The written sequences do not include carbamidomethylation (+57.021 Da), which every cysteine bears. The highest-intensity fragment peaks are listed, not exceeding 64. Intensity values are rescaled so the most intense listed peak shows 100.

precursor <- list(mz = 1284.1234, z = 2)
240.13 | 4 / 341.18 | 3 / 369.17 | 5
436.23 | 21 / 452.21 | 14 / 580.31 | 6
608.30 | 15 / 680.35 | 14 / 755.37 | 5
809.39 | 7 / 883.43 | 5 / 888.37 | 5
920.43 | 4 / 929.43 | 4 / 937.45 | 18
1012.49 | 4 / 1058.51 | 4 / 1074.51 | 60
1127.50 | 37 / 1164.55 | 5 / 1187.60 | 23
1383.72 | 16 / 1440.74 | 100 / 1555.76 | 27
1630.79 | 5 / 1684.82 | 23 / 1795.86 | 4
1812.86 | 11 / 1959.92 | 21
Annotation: 1440.74 -> y13, 1074.51 -> y9, 1127.50 -> b10, 1555.76 -> y14, 1684.82 -> y15, 1187.60 -> y10, 436.23 -> y4, 1959.92 -> y17, 937.45 -> y8, 1383.72 -> y12, 608.30 -> b6, 452.21 -> b4, 680.35 -> y6, 1812.86 -> y16, 809.39 -> y7, 580.31 -> a6, 755.37 -> b7, 1630.79 -> b15, 883.43 -> b8, 369.17 -> internal-PDGV, 1164.55 -> y21^2, 240.13 -> b2, 1795.86 -> y16-17, 920.43 -> y8-17, 1058.51 -> y19^2, 1012.49 -> b9
Sequence: (-17.03)-QKPDGVFQEDGPVIHQEMIGGFR - almost certain, 99%
Chemical formula: C114H171N31O35S | Observed mass: 2566.232 Da

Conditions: Peptides were generated by digestion with trypsin. Acquired on Q Exactive Plus.